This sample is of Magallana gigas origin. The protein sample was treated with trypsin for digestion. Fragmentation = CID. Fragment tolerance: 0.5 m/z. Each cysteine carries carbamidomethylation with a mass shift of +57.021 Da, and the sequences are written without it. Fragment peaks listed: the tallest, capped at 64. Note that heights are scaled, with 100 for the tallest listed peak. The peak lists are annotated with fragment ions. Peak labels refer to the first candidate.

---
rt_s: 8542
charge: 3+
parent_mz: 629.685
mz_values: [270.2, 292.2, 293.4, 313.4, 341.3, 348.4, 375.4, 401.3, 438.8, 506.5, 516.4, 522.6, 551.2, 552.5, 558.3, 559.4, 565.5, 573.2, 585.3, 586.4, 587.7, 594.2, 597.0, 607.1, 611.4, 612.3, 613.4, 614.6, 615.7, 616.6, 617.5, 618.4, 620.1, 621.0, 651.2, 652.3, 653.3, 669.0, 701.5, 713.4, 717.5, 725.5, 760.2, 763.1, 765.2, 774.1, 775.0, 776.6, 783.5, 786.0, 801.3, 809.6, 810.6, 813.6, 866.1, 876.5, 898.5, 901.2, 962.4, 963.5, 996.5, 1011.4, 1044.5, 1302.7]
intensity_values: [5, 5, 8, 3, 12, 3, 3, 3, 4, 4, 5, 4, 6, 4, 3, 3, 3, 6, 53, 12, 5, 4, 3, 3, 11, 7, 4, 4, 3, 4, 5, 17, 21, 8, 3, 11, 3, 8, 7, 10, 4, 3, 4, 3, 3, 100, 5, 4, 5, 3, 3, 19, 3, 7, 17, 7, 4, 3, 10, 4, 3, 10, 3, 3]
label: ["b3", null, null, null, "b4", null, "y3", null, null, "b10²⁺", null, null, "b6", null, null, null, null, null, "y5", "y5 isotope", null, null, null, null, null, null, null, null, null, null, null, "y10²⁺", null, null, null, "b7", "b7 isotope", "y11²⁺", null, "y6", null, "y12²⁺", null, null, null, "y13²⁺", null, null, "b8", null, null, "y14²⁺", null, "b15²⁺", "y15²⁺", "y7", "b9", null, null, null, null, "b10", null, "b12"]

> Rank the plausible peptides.
GVLAPLTMDIYQPILSR
Posterior probability: 99%
Could also be: nothing close

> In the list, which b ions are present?
b3, b4, b6, b7, b8, b9, b10, b12 and b15.

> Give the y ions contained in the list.
y3, y5, y6, y7, y10, y11, y12, y13, y14 and y15.

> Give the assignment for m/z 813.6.
The peak at m/z 813.6 belongs to b15²⁺, i.e. the first 15 residues (GVLAPLTMDIYQPIL), charge 2+.

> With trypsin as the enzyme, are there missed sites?
No site was missed.